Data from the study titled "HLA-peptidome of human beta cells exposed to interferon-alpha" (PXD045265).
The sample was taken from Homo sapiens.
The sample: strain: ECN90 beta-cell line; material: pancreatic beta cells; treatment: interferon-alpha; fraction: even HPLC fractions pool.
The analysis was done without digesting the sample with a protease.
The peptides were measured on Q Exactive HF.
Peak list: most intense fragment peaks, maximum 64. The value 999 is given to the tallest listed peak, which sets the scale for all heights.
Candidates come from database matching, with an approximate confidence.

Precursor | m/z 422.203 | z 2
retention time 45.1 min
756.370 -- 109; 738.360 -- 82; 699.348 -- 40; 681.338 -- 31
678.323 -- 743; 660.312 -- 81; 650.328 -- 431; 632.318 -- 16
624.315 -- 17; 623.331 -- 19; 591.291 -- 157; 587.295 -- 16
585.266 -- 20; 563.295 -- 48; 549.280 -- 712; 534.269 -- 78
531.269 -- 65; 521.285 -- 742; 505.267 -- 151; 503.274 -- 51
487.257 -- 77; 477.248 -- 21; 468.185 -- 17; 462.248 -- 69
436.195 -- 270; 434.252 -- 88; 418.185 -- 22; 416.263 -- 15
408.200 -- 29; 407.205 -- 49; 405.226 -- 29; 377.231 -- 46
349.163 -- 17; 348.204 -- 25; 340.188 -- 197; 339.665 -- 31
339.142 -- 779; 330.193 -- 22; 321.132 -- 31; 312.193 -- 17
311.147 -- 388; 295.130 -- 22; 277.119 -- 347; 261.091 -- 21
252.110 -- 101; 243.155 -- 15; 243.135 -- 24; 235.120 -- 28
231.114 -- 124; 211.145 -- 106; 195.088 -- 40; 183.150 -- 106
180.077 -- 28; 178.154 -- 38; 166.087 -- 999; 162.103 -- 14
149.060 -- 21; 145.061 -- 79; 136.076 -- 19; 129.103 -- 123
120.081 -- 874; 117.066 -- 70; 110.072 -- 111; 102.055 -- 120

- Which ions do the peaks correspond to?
  m/z 166.087: y1
m/z 295.130: y2
m/z 505.267: y4
m/z 699.348: y6
m/z 756.370: y7
m/z 145.061: b2
m/z 339.142: b4
m/z 436.195: b5
m/z 549.280: b6
m/z 678.323: b7
m/z 339.665: b7++
m/z 277.119: y2-H2O
m/z 487.257: y4-H2O
m/z 624.315: y5-H2O
m/z 681.338: y6-H2O
m/z 738.360: y7-H2O
m/z 321.132: b4-H2O
m/z 418.185: b5-H2O
m/z 531.269: b6-H2O
m/z 660.312: b7-H2O
m/z 117.066: a2
m/z 311.147: a4
m/z 408.200: a5
m/z 521.285: a6
m/z 650.328: a7
m/z 183.150: internal PL-CO
m/z 195.088: internal GH
m/z 211.145: internal PL
m/z 235.120: internal HP
m/z 243.135: internal LE
m/z 252.110: internal GGH
m/z 340.188: internal PLE
m/z 348.204: internal HPL
m/z 349.163: internal GGHP
m/z 405.226: internal GHPL
m/z 477.248: internal HPLE
m/z 102.055: imm(E)
m/z 110.072: imm(H)
m/z 120.081: imm(F)

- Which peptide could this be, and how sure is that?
    SGGHPLEF 98%

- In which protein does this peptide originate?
  UV excision repair protein RAD23 homolog B (RAD23B, P54727), residues 271 to 278.

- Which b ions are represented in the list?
  b2, b4, b5, b6 and b7.

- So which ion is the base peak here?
  Ion y1 is the peak at m/z 166.087: the last residue (F), charge 1+.

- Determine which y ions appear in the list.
  y1, y2, y4, y6 and y7.